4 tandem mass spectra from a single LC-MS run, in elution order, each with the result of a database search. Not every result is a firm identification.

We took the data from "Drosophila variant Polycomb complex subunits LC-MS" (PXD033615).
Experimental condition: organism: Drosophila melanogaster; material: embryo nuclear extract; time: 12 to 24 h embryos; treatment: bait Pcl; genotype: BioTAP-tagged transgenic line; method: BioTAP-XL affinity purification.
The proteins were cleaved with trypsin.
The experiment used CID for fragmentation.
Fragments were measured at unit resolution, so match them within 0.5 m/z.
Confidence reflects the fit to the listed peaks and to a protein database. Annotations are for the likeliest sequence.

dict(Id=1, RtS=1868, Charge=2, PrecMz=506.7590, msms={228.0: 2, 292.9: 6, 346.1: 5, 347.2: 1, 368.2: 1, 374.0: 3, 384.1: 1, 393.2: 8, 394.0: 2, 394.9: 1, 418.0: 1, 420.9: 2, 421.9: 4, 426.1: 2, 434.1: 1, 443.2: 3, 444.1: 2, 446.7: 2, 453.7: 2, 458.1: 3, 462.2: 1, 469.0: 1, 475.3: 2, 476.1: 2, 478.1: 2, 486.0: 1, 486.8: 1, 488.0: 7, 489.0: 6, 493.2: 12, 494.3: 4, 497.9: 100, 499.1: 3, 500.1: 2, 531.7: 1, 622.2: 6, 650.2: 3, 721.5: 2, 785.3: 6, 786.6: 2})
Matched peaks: 346.1 is y_3 | 493.2 is y_4 | 622.2 is y_5 | 785.3 is y_6 | 393.2 is y_6^2 | 374.0 is b_3-17 | 650.2 is b_5-17 | 497.9 is prec-18^2 | 494.3 is y_4 isotope
Top hit: QVYEFAQK
Confidence: confident
Could also be: -
Calculated mass: 1011.5025 Da
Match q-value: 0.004

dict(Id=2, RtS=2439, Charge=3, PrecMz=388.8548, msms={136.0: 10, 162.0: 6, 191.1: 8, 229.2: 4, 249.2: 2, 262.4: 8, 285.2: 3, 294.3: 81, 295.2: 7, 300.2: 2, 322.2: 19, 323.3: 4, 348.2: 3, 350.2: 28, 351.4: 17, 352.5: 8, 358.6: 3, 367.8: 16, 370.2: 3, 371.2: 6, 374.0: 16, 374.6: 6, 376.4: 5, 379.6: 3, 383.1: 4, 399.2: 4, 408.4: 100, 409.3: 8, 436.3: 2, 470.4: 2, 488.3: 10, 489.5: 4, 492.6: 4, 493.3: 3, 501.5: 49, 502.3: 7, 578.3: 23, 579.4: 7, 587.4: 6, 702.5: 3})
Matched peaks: 488.3 is y_4 | 587.4 is y_5 | 294.3 is y_5^2 | 702.5 is y_6 | 408.4 is y_7^2 | 501.5 is y_8^2 | 350.2 is b_2 | 578.3 is b_4 | 367.8 is b_6^2 | 322.2 is a_2 | 136.0 is immonium Y | 489.5 is y_4 isotope | 579.4 is b_4 isotope
Top hit: YWLDVGM[+15.9949]HK
Confidence: fairly confident
Could also be: YWLDVGMH[+15.9949]K, doubtful
The peaks do not settle the modification site.
Calculated mass: 1163.5434 Da
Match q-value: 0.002

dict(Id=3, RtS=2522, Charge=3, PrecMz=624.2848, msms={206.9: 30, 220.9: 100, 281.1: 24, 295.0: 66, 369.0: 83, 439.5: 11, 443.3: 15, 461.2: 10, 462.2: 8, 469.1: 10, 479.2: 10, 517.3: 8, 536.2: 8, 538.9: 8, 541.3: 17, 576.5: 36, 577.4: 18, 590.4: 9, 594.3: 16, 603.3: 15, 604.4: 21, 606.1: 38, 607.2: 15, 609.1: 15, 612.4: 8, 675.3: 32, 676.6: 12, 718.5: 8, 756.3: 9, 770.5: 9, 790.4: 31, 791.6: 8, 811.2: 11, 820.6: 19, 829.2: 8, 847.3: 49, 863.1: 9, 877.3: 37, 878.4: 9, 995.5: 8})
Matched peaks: 675.3 is y_6 | 790.4 is y_7 | 877.3 is y_8 | 439.5 is y_8^2 | 603.3 is b_5 | 718.5 is b_6 | 847.3 is b_7 | 541.3 is b_9^2 | 863.1 is b_15^2 | 791.6 is y_7 isotope | 878.4 is y_8 isotope
Top hit: TIQM[+15.9949]IDEFSDVNEGEK
Confidence: confident
Could also be: -
Calculated mass: 1869.8302 Da
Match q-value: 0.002

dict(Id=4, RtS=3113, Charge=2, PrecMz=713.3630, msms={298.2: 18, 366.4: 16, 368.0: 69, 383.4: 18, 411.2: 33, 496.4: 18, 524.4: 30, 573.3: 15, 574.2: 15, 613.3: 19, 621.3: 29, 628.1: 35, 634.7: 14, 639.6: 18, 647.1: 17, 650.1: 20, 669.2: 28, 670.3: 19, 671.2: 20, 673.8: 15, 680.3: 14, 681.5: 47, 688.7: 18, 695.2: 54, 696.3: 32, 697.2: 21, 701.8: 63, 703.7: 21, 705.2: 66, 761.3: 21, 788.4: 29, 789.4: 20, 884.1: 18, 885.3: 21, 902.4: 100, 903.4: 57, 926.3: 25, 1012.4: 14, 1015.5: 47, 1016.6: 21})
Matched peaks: 788.4 is y_6 | 902.4 is y_7 | 1015.5 is y_8 | 298.2 is b_3 | 411.2 is b_4 | 524.4 is b_5 | 885.3 is y_7-17 | 383.4 is a_4 | 496.4 is a_5 | 621.3 is y_10^2 or b_6-17 | 705.2 is prec-17^2 | 903.4 is y_7 isotope | 1016.6 is y_8 isotope
Top hit: ALLLLNSEM[+15.9949]M[+15.9949]MK
Confidence: doubtful
Could also be: ALLLLNSEM[+15.9949]MM[+15.9949]K, doubtful; ALLLLNSEMM[+15.9949]M[+15.9949]K, doubtful
The peaks do not settle the modification site.